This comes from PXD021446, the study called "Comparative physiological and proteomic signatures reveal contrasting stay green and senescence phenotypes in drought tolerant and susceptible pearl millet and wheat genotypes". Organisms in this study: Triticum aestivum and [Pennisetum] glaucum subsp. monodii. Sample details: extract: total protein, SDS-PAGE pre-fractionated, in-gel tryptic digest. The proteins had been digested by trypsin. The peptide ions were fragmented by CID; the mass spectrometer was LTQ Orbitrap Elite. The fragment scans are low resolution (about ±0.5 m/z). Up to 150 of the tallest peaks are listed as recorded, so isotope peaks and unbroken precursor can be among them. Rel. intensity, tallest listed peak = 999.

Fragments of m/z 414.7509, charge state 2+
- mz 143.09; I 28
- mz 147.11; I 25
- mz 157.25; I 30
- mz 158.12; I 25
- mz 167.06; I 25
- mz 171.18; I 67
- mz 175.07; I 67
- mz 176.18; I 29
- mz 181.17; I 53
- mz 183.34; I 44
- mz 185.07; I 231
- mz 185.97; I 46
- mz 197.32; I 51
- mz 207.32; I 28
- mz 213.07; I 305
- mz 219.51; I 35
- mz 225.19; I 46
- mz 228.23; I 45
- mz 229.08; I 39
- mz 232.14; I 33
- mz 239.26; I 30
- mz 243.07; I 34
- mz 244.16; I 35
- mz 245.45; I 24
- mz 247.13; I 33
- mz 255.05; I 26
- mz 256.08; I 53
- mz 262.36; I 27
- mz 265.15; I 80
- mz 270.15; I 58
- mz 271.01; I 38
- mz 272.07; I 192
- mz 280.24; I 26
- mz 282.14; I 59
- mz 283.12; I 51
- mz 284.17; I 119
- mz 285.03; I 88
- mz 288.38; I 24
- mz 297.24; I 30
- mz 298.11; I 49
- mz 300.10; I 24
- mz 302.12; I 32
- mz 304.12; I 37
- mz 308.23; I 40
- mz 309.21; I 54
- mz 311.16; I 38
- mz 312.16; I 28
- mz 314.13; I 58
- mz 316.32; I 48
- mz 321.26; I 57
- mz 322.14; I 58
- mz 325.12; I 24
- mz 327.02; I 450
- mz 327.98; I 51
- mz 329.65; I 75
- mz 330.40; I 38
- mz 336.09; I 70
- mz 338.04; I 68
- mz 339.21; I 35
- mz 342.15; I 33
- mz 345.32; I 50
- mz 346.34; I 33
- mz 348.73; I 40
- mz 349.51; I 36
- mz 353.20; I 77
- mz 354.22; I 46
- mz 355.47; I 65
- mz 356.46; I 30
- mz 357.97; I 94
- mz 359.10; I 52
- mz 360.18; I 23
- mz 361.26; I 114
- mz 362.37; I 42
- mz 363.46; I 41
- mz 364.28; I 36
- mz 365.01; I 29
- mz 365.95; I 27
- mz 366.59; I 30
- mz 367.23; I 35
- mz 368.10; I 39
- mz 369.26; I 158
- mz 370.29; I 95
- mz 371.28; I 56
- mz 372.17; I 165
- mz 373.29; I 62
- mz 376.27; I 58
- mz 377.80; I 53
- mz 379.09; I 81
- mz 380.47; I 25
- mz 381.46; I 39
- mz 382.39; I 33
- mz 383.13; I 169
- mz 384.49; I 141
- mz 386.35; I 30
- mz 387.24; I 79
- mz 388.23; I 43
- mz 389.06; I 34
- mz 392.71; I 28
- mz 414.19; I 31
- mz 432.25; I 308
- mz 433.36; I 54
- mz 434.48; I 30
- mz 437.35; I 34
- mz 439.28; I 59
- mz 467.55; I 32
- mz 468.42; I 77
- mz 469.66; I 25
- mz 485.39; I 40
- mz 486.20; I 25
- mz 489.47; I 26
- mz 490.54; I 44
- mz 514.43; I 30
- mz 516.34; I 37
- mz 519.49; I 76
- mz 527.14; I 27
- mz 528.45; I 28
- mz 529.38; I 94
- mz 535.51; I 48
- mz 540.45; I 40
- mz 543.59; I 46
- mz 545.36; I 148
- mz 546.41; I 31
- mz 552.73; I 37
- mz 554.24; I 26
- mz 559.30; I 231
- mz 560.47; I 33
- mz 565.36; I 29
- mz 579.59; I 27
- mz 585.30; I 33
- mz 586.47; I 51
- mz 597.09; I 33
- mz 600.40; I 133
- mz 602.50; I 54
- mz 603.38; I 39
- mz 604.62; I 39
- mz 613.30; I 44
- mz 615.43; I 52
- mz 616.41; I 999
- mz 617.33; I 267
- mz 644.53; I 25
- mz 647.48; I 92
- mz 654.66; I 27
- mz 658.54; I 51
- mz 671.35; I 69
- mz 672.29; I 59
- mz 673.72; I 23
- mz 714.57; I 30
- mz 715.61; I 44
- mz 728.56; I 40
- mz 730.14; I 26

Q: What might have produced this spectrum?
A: {"IVALAEGR": "high, 95%"}

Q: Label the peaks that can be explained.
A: a2 185.07, b2 213.07, y2 232.14, b3 284.17, y3 361.26, y4 432.25, y4 M+1 433.36, y5 545.36, y5 M+1 546.41, y6 616.41, y6 M+1 617.33

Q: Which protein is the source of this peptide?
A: Arf-GAP domain-containing protein (CFC21_062097, A0A9R1GWL5, Triticum aestivum), residues 113 to 120; it is shared, with other genes numbering 2.